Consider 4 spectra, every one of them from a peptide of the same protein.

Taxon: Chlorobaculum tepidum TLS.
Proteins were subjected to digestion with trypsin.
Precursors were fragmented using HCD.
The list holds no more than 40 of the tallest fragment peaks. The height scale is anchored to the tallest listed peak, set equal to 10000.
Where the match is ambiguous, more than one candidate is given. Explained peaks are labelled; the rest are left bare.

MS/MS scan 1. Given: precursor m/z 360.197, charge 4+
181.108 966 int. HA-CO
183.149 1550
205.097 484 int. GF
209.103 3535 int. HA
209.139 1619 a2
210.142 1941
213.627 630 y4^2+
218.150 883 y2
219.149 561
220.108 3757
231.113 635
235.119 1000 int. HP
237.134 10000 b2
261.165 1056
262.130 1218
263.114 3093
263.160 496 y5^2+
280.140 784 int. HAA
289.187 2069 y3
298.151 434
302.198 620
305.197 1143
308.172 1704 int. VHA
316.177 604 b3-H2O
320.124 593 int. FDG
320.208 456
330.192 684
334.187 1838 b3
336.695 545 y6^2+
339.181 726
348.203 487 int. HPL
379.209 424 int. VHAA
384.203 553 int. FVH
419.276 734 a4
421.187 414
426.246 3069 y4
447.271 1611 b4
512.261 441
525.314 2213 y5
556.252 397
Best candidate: VHPLFDGFVHAAK - very high

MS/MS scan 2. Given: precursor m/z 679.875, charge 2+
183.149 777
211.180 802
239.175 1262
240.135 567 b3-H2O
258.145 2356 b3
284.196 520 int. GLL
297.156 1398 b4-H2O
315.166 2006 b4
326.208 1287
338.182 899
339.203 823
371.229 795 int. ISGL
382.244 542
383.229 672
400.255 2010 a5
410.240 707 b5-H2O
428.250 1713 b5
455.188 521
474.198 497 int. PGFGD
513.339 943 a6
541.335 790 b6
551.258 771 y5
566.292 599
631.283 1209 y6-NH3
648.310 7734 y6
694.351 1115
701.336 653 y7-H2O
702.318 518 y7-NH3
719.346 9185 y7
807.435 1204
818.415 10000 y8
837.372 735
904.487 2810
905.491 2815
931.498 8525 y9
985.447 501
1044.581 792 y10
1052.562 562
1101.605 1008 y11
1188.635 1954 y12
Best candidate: GISGLLVAPGFGDR - very high
Likely interfering peptide: TPPSPNQDFFPLQVEYR, charge 3, m/z 679.00; its peaks: y2 338.182, y4 566.292, y5 694.351, y6 807.435, b8 837.372, y7 904.487

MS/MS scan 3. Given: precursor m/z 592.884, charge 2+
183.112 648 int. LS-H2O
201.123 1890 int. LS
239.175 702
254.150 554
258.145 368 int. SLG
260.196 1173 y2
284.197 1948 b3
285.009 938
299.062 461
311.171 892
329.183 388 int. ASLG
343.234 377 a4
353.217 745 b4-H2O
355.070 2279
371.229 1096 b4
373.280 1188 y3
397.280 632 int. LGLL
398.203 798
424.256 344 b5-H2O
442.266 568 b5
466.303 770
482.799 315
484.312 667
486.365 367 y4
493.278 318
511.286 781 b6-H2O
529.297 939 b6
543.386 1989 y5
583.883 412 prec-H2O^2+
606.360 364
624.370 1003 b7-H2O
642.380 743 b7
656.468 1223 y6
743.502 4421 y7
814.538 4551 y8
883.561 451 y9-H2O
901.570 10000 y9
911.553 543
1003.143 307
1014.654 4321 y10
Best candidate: GILSASLGLLLK - very high

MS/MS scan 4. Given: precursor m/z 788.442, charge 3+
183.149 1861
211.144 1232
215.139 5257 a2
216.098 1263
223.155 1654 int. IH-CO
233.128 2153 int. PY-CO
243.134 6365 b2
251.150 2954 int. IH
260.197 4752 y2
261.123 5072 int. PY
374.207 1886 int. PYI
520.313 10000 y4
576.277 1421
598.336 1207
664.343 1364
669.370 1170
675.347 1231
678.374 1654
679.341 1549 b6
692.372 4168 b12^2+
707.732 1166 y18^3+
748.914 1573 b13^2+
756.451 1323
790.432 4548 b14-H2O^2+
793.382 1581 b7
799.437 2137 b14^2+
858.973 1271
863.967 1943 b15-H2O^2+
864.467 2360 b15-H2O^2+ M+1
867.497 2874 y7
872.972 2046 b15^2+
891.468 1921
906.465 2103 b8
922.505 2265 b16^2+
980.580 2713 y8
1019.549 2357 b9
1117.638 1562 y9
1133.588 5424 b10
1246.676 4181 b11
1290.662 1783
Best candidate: LELGEHNLLNIHLTFVPYIK - very high

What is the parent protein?
CTP synthase (pyrG, P59040).

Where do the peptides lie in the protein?
GILSASLGLLLK (23-34), LELGEHNLLNIHLTFVPYIK (168-187), GISGLLVAPGFGDR (354-367), VHPLFDGFVHAAK (526-538).

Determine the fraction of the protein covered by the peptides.
They cover 59 of 565 residues (10%).